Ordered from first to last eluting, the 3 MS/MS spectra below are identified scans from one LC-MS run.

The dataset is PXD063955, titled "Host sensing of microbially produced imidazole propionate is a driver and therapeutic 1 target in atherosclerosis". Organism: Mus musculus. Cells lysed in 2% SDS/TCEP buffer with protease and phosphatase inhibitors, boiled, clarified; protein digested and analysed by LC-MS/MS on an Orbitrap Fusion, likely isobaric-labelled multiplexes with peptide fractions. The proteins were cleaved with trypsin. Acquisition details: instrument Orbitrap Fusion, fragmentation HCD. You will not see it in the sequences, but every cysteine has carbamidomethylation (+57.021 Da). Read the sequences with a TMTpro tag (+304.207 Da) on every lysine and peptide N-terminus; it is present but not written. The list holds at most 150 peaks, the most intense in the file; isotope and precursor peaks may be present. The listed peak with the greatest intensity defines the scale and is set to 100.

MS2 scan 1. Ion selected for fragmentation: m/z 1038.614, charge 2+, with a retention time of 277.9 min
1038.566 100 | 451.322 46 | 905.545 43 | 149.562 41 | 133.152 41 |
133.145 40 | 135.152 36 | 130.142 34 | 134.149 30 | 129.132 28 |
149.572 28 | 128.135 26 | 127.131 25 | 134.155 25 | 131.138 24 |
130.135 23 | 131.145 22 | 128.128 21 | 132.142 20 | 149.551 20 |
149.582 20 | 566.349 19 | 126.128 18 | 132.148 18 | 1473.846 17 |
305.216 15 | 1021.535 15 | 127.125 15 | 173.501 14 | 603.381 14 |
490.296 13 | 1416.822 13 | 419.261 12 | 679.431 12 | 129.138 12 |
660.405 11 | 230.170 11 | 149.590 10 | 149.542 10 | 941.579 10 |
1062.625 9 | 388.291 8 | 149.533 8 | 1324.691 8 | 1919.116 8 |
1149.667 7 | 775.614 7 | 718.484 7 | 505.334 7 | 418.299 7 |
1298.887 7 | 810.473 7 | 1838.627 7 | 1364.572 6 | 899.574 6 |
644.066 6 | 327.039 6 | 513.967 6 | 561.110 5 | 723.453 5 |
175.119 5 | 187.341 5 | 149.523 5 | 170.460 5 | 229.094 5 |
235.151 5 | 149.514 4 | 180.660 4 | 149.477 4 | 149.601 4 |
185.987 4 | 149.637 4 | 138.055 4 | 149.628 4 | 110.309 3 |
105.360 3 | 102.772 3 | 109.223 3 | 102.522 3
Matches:
- NALGPGLSPELGPLPALR: 90%
Modified residues: only the fixed ones; Chemical formula: C88[13C]7H159N23[15N]2O26; Intensity explained: 50%; Cleavages seen: 8 of 17; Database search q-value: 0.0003; From protein: Leucine-rich repeat-containing protein 47 (Lrrc47, Q505F5); Protein positions: 87-104
Annotation:
m/z 126.128: reporter ion
m/z 127.125: reporter ion
m/z 127.131: reporter ion
m/z 128.128: reporter ion
m/z 128.135: reporter ion
m/z 129.132: reporter ion
m/z 129.138: reporter ion
m/z 130.135: reporter ion
m/z 130.142: reporter ion
m/z 131.138: reporter ion
m/z 131.145: reporter ion
m/z 132.142: reporter ion
m/z 132.148: reporter ion
m/z 133.145: reporter ion
m/z 133.152: reporter ion
m/z 134.149: reporter ion
m/z 134.155: reporter ion
m/z 135.152: reporter ion
m/z 175.119: y1
m/z 305.216: cleaved tag
m/z 419.261: b1
m/z 490.296: b2
m/z 603.381: b3
m/z 660.405: b4
m/z 723.453: y7
m/z 1062.625: y10
m/z 1149.667: y11
m/z 1416.822: y14
m/z 1473.846: y15

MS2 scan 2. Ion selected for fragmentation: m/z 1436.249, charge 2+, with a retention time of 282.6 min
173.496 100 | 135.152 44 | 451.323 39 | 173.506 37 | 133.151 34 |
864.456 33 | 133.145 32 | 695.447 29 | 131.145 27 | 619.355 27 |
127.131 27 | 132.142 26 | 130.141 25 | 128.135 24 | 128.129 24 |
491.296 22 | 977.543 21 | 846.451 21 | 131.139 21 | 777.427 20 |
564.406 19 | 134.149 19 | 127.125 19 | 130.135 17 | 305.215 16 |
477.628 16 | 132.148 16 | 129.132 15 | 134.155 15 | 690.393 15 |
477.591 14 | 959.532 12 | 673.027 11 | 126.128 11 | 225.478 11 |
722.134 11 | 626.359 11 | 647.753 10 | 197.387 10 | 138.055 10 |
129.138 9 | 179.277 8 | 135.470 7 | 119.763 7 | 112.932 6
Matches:
- WQASSLPADDLCTENAIMLK: 90%
Modified residues: only the fixed ones; Chemical formula: C113[13C]14H205N27[15N]4O39S2; Intensity explained: 72%; Cleavages seen: 9 of 19; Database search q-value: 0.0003; From protein: Cytoplasmic dynein 1 heavy chain 1 (Dync1h1, Q9JHU4); Protein positions: 3560-3579
Annotation:
m/z 126.128: reporter ion
m/z 127.125: reporter ion
m/z 127.131: reporter ion
m/z 128.129: reporter ion
m/z 128.135: reporter ion
m/z 129.132: reporter ion
m/z 129.138: reporter ion
m/z 130.135: reporter ion
m/z 130.141: reporter ion
m/z 131.139: reporter ion
m/z 131.145: reporter ion
m/z 132.142: reporter ion
m/z 132.148: reporter ion
m/z 133.145: reporter ion
m/z 133.151: reporter ion
m/z 134.149: reporter ion
m/z 134.155: reporter ion
m/z 135.152: reporter ion
m/z 305.215: cleaved tag
m/z 451.323: y1
m/z 491.296: b1
m/z 564.406: y2
m/z 619.355: b2
m/z 690.393: b3
m/z 695.447: y3
m/z 777.427: b4
m/z 846.451: b5-H2O
m/z 864.456: b5
m/z 959.532: b6-H2O
m/z 977.543: b6

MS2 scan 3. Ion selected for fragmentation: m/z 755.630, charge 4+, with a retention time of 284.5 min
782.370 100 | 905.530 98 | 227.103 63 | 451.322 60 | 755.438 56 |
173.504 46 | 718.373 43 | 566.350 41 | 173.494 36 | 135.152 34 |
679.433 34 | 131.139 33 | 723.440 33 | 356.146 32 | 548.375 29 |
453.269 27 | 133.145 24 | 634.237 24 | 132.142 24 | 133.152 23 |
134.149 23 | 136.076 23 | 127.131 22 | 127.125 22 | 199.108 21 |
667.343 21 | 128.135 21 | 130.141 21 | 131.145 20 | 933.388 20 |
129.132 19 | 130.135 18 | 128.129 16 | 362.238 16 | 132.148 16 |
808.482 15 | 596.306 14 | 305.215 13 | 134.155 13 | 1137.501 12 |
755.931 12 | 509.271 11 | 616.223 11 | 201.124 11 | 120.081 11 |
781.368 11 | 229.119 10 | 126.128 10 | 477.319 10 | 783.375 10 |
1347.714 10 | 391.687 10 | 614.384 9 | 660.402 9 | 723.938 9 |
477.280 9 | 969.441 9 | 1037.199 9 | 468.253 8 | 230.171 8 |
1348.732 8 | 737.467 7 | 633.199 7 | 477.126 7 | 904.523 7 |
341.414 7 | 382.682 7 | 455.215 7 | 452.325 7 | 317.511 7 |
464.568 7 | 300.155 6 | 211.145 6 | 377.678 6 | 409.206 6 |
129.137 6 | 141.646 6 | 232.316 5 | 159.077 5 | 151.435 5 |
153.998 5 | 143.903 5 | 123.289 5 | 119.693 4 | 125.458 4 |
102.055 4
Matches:
- GM[Oxidation]SADPEEYDLADLSSLPEIDK: 99%
Modified residues: oxidation on M2; Chemical formula: C118[13C]14H209N25[15N]4O48S; Intensity explained: 70%; Cleavages seen: 11 of 21; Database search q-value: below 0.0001; From protein: NADPH--cytochrome P450 reductase (Por, P37040); Protein positions: 109-130
Annotation:
m/z 102.055: Imm-E
m/z 126.128: reporter ion
m/z 127.125: reporter ion
m/z 127.131: reporter ion
m/z 128.129: reporter ion
m/z 128.135: reporter ion
m/z 129.132: reporter ion
m/z 129.137: reporter ion
m/z 130.135: reporter ion
m/z 130.141: reporter ion
m/z 131.139: reporter ion
m/z 131.145: reporter ion
m/z 132.142: reporter ion
m/z 132.148: reporter ion
m/z 133.145: reporter ion
m/z 133.152: reporter ion
m/z 134.149: reporter ion
m/z 134.155: reporter ion
m/z 135.152: reporter ion
m/z 136.076: Imm-Y
m/z 159.077: SA internal
m/z 199.108: PE-CO internal
m/z 201.124: LS internal
m/z 211.145: LP internal
m/z 227.103: PE internal
m/z 229.119: DL internal
m/z 300.155: DLA internal
m/z 305.215: cleaved tag
m/z 356.146: PEE internal
m/z 362.238: b1
m/z 451.322: y1
m/z 452.325: y1 iso1
m/z 453.269: y5++
m/z 455.215: PEID internal
m/z 509.271: b2
m/z 566.350: y2
m/z 596.306: b3
m/z 634.237: PEEYD internal
m/z 667.343: b4
m/z 679.433: y3
m/z 718.373: b5-CH4SO
m/z 782.370: b5
m/z 783.375: b5 iso1
m/z 808.482: y4
m/z 905.530: y5
m/z 1137.501: b8